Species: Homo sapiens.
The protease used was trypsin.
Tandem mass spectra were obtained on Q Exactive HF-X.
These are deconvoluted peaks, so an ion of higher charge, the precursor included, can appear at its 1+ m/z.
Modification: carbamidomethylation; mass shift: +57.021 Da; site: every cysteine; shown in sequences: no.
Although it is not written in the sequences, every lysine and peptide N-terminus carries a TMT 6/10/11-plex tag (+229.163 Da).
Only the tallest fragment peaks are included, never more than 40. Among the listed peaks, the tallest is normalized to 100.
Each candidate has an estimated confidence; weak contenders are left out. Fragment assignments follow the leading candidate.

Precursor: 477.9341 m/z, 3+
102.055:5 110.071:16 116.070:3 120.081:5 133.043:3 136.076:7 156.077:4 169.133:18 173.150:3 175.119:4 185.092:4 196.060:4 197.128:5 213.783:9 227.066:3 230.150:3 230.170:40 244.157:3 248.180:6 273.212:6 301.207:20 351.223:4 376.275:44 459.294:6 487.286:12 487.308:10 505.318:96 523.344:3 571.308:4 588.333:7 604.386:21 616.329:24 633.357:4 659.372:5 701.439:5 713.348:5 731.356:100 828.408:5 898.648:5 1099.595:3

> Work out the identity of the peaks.
* 731.36 = b_4+
* 505.32 = y_2+
* 376.28 = y_1+
* 230.17 = tag ion
* 616.33 = b_3+
* 604.39 = y_3+
* 301.21 = b_1+
* 169.13 = int. PV-CO
* 487.29 = b_2+
* 487.31 = y_2-H2O+
* 588.33 = a_3+
* 273.21 = a_1+
* 459.29 = a_2+
* 102.06 = imm E
* 828.41 = b_5+
* 713.35 = b_4-H2O+
* 701.44 = y_4+
* 197.13 = int. PV
* 351.22 = y_4++
* 244.16 = y_2-H2O++

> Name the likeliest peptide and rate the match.
AWEDPVEK [0.99]